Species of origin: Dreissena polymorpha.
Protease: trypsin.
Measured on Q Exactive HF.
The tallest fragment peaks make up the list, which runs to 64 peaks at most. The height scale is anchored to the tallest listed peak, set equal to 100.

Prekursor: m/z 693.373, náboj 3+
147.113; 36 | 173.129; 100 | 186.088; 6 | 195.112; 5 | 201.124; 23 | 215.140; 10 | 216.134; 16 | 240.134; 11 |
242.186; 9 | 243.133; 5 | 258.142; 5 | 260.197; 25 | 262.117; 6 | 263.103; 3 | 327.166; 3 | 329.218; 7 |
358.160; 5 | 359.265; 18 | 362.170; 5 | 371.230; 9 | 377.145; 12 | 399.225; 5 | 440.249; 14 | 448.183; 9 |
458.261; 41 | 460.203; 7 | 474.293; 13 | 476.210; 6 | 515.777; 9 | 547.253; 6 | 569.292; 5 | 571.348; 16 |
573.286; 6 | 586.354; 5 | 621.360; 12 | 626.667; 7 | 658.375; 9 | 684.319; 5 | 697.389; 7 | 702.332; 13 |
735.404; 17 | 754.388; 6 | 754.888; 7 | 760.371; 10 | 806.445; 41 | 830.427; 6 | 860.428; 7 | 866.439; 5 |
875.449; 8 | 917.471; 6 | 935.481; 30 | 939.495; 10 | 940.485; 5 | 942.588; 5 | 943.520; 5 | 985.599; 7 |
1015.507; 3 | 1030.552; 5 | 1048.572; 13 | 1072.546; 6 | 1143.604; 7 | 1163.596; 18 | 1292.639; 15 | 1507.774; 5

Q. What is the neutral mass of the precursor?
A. Multiplying (m/z − 1.00728) by 3 gives a neutral mass of 2077.097 Da.

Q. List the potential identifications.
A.
#1 SLKEISKEDLEANFDVIK: 99%

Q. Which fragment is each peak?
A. 147.113 y1, 173.129 a2, 186.088 internal AN, 201.124 b2, 215.140 internal EI-CO, 216.134 internal SK, 242.186 y2-H2O, 243.133 internal EI, 260.197 y2, 262.117 internal NF, 263.103 internal FD, 329.218 b3, 358.160 internal EDL, 359.265 y3, 362.170 internal FDV, 371.230 internal LKE, 377.145 internal NFD, 440.249 b4-H2O, 448.183 internal ANFD, 458.261 b4, 460.203 internal SKED, 474.293 y4, 515.777 b9++, 571.348 b5, 621.360 y5, 626.667 y16+++, 658.375 b6, 735.404 y6, 754.388 y13++, 754.888 y13++ isotope, 806.445 y7, 860.428 b15++, 866.439 y15-H2O++, 875.449 y15++, 917.471 y8-H2O, 935.481 y8, 939.495 y16++, 1030.552 b9, 1048.572 y9, 1163.596 y10, 1292.639 y11, 1507.774 y13